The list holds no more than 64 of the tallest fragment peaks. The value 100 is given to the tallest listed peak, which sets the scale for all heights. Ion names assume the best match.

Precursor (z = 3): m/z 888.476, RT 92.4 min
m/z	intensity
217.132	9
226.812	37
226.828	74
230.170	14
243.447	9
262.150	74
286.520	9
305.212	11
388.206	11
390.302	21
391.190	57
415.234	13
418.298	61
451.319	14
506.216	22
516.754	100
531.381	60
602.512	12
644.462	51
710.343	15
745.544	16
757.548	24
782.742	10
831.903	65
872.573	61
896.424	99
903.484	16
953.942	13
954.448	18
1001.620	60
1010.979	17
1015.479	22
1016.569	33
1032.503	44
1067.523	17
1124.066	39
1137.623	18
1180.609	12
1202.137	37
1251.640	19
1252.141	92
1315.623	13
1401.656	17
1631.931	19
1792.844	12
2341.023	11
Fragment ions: [(262.150, "y2+"), (305.212, "cleaved tag"), (388.206, "y6++"), (390.302, "a1+"), (391.190, "y3+"), (418.298, "b1+"), (506.216, "y4+"), (516.754, "y8++"), (531.381, "b2+"), (644.462, "b3+"), (757.548, "b4+"), (831.903, "y14++"), (872.573, "b5+"), (896.424, "y15++"), (953.942, "y16++"), (954.448, "y16++ isotope"), (1001.620, "b6+"), (1015.479, "y8-NH3+"), (1032.503, "y8+"), (1401.656, "y12-NH3+"), (1631.931, "b12+")]
Assignment: [+304.2071]-LLLLDEPFSALDQELRDESR
Match probability: 99%
Alternatives: nothing close
Calculated monoisotopic mass: 2662.4139 Da
Share of listed intensity explained: 62%
Backbone bonds with an ion: 11 of 19
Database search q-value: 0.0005
Measured neutral mass: 2662.406 Da

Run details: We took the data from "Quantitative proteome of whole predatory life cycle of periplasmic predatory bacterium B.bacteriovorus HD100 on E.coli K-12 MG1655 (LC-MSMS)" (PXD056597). Species sampled: Bdellovibrio bacteriovorus HD100. The protease used was trypsin. Run on Orbitrap Fusion Lumos.